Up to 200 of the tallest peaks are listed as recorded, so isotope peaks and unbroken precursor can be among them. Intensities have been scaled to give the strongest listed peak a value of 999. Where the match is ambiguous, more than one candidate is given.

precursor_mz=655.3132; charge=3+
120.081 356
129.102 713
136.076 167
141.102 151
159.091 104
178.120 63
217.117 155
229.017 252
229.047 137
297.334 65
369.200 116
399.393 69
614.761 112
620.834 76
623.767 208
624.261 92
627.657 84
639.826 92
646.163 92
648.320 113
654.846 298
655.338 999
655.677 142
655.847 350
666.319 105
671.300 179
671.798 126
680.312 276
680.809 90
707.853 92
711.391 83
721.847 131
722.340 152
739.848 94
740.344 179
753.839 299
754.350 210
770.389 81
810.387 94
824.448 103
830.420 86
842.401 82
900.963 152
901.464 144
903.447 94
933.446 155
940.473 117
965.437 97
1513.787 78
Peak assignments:
ion	m/z
immonium F	120.081
b13 2+	753.839
b12 2+	680.312
b11 2+	623.767
b12-H2O 2+	671.300
y2	217.117
b12-H2O 2+ 13C	671.798
b11-H2O 2+	614.761
b14 2+	810.387
b12 2+ 13C	680.809
y11 2+	620.834
Best hit: KGEM(ox)M(ox)DLQHGSLFLQTP (90%)
Precursor mass error: -0.1 ppm; Share of listed intensity explained: 24%; Cleavages seen: 6 of 16; Protein: L-lactate dehydrogenase B chain (LDHB, P07195); Protein positions: 60-76; Organism: Homo sapiens; Observed mass: 1962.918 Da

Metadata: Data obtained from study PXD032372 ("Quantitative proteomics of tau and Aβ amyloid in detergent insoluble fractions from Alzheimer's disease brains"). Species: Homo sapiens. Sample conditions: material: frontal cortex; clinical group: Alzheimer's disease. Digestion enzyme: Lys-N. MS/MS on Orbitrap Eclipse, fragmentation by HCD.